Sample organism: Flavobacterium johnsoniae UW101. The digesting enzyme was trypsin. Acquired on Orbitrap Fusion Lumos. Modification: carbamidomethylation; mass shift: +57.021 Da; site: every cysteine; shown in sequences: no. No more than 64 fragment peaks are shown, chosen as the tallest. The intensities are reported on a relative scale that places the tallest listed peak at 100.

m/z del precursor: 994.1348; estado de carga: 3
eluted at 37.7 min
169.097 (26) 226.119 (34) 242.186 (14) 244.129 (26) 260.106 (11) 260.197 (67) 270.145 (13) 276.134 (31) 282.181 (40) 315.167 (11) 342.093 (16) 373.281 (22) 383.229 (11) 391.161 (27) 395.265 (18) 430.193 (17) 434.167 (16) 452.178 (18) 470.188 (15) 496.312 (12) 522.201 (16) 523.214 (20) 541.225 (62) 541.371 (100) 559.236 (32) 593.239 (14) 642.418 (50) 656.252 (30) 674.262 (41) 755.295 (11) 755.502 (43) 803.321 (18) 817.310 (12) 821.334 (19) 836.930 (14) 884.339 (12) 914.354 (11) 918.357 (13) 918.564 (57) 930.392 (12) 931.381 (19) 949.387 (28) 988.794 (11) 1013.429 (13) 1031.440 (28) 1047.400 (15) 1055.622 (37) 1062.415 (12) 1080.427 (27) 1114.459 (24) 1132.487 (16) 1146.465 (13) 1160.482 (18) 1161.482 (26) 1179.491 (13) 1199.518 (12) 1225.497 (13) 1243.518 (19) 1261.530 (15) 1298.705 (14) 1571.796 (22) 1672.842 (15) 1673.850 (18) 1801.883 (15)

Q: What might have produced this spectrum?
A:
- EDDKADFQMVETGTDNEHYITPALLK (confidence 0.99)

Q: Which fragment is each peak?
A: y2 260.197, y3 373.281, y5 541.371, y6 642.418, y7 755.502, y8 918.564, y9 1055.622, y11 1298.705, y14 1571.796, y15 1672.842, y15++ 836.930, y16 1801.883, b5 559.236, b6 674.262, b7 821.334, b8 949.387, b9 1080.427, b10 1179.491, y2-H2O 242.186, b3-H2O 342.093, b4-H2O 470.188, b5-H2O 541.225, b6-H2O 656.252, b7-H2O 803.321, b8-H2O 931.381, b9-H2O 1062.415, b10-H2O 1161.482, internal PA 169.097, internal DK 244.129, internal QM 260.106, internal TPA 270.145, internal FQ 276.134, internal PAL 282.181, internal DKA 315.167, internal ITPA 383.229, internal DFQ 391.161, internal PALL 395.265, internal DDKA 430.193, internal DFQM 522.201, y15 iso1 1673.850

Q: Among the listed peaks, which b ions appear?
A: b5, b6, b7, b8, b9 and b10.

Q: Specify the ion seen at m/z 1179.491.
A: m/z 1179.491 is assigned as b10, that is, the first 10 residues (EDDKADFQMV), charge 1+.

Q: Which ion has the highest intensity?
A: m/z 541.371 is labelled y5, which refers to the last 5 residues (PALLK), charge 1+.